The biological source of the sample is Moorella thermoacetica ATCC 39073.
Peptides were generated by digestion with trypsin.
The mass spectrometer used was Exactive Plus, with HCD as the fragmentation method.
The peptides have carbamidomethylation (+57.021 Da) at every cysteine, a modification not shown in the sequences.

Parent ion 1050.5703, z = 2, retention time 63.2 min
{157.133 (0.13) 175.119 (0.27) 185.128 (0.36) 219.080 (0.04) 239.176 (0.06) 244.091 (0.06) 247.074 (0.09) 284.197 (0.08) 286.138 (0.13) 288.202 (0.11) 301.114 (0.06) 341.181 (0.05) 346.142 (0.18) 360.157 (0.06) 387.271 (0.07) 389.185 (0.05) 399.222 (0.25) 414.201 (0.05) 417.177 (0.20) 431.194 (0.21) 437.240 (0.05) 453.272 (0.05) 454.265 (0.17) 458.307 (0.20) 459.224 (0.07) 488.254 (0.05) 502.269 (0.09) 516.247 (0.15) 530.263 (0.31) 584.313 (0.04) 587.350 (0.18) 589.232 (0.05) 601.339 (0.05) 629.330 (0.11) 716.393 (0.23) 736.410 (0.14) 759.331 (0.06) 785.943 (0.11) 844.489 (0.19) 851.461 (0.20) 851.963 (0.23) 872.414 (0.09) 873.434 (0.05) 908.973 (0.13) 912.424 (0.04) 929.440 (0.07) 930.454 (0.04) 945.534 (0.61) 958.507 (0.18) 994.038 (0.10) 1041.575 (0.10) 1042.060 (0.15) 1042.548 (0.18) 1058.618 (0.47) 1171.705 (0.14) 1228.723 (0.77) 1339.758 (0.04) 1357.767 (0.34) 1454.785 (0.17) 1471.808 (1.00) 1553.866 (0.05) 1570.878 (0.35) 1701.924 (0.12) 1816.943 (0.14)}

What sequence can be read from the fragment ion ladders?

The neutral mass calculated from the precursor m/z 1050.5703 and charge 2+ is 2099.126 Da.

Take water plus a proton (19.018) as the start and read the y series from the C-terminus:
y1 175.119: +156.101 = R
y2 288.202: +113.083 = L/I
y3 387.271: +99.069 = V
y4 458.307: +71.036 = A
y5 587.350: +129.043 = E
y6 716.393: +129.043 = E
y7 844.489: +128.096 = K
y8 945.534: +101.045 = T
y9 1058.618: +113.084 = L/I
y10 1171.705: +113.087 = L/I
y11 1228.723: +57.018 = G
y12 1357.767: +129.044 = E
y13 1471.808: +114.041 = N
y14 1570.878: +99.070 = V
y15 1701.924: +131.046 = M
y16 1816.943: +115.019 = D
Gap between the last y ion and the whole peptide (MH+): 283.19 = a gap that this step does not resolve

Series: b; read from: N-terminus; start: a proton (1.007):
b2 185.128: +184.121 = a gap consistent with A + L/I
b3 284.197: +99.069 = V
b4 399.222: +115.025 = D
b5 530.263: +131.041 = M
b6 629.330: +99.067 = V
b8 872.414: +243.084 = a gap consistent with D + Q, or E + N, or G + W
b9 929.440: +57.026 = G

So far the sequence reads (184.121 Da)VDMVNEGLLTKEEAVLR, with masses in place of the unread parts. Read L as L or I.

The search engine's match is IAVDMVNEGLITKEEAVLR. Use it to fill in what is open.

184.121: IA, 184.121 by calculation
The whole peptide comes to 2099.130 Da, against 2099.126 measured.

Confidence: near certain, 99%
Ion assignments: y13 1471.808, y11 1228.723, y8 945.534, y9 1058.618, b2 185.128, y14 1570.878, y12 1357.767, b5 530.263, y1 175.119, b4 399.222, y15++ 13C 851.963, y6 716.393, internal-AVDM 417.177, y15++ 851.461, y4 458.307, y7 844.489, internal-VDM 346.142, y5 587.350, y17++ 958.507, y13-NH3 1454.785, precursor-NH3++ 1042.060, y16 1816.943, y13++ 736.410, y10 1171.705, a2 157.133, y16++ 908.973, internal-AVD 286.138, y15 1701.924, y2 288.202, y14++ 785.943, b6 629.330, internal-DM 247.074, b8 872.414, a5 502.269, b3 284.197, b9 929.440, y3 387.271, internal-NEG 301.114, internal-NE 244.091, internal-NEGL 414.201, a6 601.339, internal-DM-CO 219.080, y12-H2O 1339.758